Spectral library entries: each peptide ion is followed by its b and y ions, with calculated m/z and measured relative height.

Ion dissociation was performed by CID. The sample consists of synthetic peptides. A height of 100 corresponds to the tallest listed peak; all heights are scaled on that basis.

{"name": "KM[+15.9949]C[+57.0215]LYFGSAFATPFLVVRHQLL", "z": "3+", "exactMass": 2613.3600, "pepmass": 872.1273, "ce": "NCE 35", "data": [[356.661, 5, "b5^2"], [373.245, 5, "y3"], [432.774, 5, "y7^2"], [458.706, 2, "b7^2"], [489.316, 16, "y8^2"], [502.222, 2, "b8^2"], [510.303, 14, "y4"], [537.741, 5, "b9^2"], [549.252, 7, "b4"], [562.851, 7, "y9^2"], [611.275, 64, "b10^2"], [646.794, 7, "b11^2"], [661.901, 25, "y11^2"], [666.405, 32, "y5"], [697.318, 20, "b12^2"], [712.316, 20, "b5"], [745.844, 5, "b13^2"], [765.473, 48, "y6"], [770.954, 23, "y13^2"], [806.472, 45, "y14^2"], [819.378, 16, "b14^2"], [849.988, 16, "y15^2"], [859.384, 9, "b6"], [864.541, 27, "y7"], [878.499, 14, "y16^2"], [916.406, 7, "b7"], [925.454, 7, "b16^2"], [952.033, 27, "y17^2"], [974.989, 5, "b17^2"], [977.625, 27, "y8"], [1003.438, 7, "b8"], [1033.565, 45, "y18^2"], [1053.039, 32, "b18^2"], [1074.475, 16, "b9"], [1090.107, 25, "y19^2"], [1121.569, 36, "b19^2"], [1124.694, 20, "y9"], [1170.122, 18, "y20^2"], [1185.598, 14, "b20^2"], [1221.543, 100, "b10"], [1242.140, 7, "b21^2"], [1243.640, 48, "y21^2"], [1292.580, 11, "b11"], [1322.794, 16, "y11"], [1393.628, 27, "b12"]]}

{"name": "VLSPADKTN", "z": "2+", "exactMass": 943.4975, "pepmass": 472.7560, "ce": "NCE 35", "data": [[213.160, 41, "b2"], [300.192, 40, "b3"], [323.164, 14, "y6^2"], [362.203, 1, "y3"], [366.680, 77, "y7^2"], [406.729, 3, "b8^2"], [423.222, 8, "y8^2"], [548.267, 4, "y5"], [583.309, 2, "b6"], [645.320, 69, "y6"], [732.352, 100, "y7"], [812.451, 6, "b8"]]}

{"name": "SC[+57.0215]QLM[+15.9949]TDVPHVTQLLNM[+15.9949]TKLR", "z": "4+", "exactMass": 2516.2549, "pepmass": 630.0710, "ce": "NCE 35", "data": [[248.070, 20, "b2"], [288.203, 2, "y2"], [376.129, 10, "b3"], [389.716, 4, "y6^2"], [416.298, 2, "y3"], [446.258, 2, "y7^2"], [489.213, 12, "b4"], [490.613, 14, "y12^3"], [502.800, 4, "y8^2"], [517.346, 10, "y4"], [522.964, 60, "y13^3"], [555.987, 100, "y14^3"], [566.829, 6, "y9^2"], [593.255, 6, "b10^2"], [594.329, 16, "y15^3"], [617.353, 18, "y10^2"], [636.248, 4, "b5"], [664.381, 4, "y5"], [666.887, 6, "y11^2"], [677.024, 44, "y17^3"], [693.313, 16, "b12^2"], [714.719, 62, "y18^3"], [735.417, 10, "y12^2"], [737.296, 6, "b6"], [744.027, 2, "b19^3"], [757.342, 100, "b13^2"], [778.424, 8, "y6"], [781.722, 4, "b20^3"], [783.943, 62, "y13^2"], [810.748, 2, "y20^3"], [813.884, 4, "b14^2"], [833.477, 12, "y14^2"], [852.323, 22, "b7"], [891.508, 10, "y7"], [941.514, 22, "y16^2"], [951.391, 4, "b8"], [1015.032, 6, "y17^2"]]}

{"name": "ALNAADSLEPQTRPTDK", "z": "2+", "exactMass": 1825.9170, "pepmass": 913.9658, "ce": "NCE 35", "data": [[370.208, 2, "b4"], [441.246, 3, "b5"], [460.240, 8, "y4"], [471.754, 2, "y8^2"], [556.273, 6, "b6"], [616.341, 5, "y5"], [636.333, 4, "y11^2"], [643.305, 4, "b7"], [684.349, 1, "b13^2"], [693.847, 3, "y12^2"], [717.389, 5, "y6"], [729.365, 3, "y13^2"], [756.389, 6, "b8"], [764.884, 7, "y14^2"], [821.905, 15, "y15^2"], [840.913, 5, "b16^2"], [845.448, 2, "y7"], [878.447, 5, "y16^2"], [885.431, 18, "b9"], [942.500, 100, "y8"], [1071.543, 25, "y9"], [1110.543, 1, "b11"], [1184.627, 9, "y10"], [1211.590, 1, "b12"], [1271.659, 37, "y11"], [1367.691, 16, "b13"], [1386.686, 14, "y12"], [1457.723, 9, "y13"], [1528.760, 3, "y14"], [1565.792, 1, "b15"], [1680.819, 7, "b16"]]}